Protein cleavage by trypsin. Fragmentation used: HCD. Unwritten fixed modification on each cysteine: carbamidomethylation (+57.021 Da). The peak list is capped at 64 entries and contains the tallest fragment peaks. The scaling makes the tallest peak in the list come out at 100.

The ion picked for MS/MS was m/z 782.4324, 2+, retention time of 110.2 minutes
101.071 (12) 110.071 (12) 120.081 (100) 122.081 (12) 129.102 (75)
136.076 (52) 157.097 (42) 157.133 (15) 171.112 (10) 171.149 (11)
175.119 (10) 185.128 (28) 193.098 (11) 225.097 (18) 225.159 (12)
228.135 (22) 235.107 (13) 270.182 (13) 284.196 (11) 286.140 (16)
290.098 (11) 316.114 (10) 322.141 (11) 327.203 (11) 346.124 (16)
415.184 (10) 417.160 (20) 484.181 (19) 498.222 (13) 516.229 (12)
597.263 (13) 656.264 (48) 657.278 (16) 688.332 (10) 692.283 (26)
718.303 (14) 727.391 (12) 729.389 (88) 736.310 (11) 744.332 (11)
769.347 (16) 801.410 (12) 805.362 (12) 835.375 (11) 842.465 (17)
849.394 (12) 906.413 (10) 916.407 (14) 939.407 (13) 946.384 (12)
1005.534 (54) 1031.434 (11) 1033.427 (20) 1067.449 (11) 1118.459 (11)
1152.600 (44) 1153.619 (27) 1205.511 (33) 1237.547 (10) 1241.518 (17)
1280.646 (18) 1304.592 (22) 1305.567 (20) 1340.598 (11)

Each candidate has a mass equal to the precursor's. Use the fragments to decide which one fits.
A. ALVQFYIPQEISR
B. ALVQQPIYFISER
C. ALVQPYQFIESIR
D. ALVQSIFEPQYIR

Result: A, ALVQFYIPQEISR. The number of matched b and y ions is 8 for A, 5 for B, 5 for C and 5 for D.

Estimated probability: 99%
Annotated peaks: 120.081 [imm. F], 729.389 [y6], 1005.534 [y8], 136.076 [imm. Y], 1152.600 [y9], 185.128 [b2], 1280.646 [y10], 842.465 [y7], 157.133 [a2], 101.071 [imm. Q], 284.196 [b3], 175.119 [y1]